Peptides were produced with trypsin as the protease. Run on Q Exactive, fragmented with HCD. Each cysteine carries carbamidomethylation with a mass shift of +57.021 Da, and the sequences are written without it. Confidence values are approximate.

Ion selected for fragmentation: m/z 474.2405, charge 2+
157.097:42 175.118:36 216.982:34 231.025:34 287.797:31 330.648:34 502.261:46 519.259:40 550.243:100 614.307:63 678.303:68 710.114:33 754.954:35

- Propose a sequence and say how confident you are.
  1) GVLQGM(ox)NGR [secure, 99%]

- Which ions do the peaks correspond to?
  550.24 -> y5, 678.30 -> y6, 157.10 -> b2, 175.12 -> y1

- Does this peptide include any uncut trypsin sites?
  No missed cleavages.

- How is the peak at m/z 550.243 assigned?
  Assignment for m/z 550.243: y5, i.e. the last 5 residues (GMNGR), charge 1+.

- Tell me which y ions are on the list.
  y1, y5 and y6.

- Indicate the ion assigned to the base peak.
  m/z 550.243 represents y5, namely the last 5 residues (GMNGR), charge 1+.